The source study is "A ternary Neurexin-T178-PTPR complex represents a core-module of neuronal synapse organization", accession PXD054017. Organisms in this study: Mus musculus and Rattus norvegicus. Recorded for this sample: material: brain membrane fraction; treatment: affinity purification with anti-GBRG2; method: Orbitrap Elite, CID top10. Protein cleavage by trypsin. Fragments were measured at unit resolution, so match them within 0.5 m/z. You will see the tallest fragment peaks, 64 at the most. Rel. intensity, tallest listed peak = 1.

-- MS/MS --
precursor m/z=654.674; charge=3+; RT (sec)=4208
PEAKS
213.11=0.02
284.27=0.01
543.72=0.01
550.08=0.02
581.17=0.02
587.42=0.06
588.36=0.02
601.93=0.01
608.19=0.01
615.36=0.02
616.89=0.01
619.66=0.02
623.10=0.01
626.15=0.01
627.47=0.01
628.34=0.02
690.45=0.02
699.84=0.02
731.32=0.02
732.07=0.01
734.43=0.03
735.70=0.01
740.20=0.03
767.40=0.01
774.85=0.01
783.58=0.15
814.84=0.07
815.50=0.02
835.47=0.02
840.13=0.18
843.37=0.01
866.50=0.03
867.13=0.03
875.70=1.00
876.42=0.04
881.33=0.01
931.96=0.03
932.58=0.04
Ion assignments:
mz,ion
587.42,y5
740.20,y12 2+
783.58,y13 2+
840.13,y14 2+
875.70,y15 2+
931.96,y16 2+
213.11,b2
866.50,y15-H2O 2+
588.36,y5 isotope
First choice: VLALSVETEYTFPLTEK with a sodium ion in place of a proton (+21.982 Da) (unlocalised)
Confidence: high
Source protein: Large ribosomal subunit protein uL10 (Rplp0, P14869); Position in protein: 248-264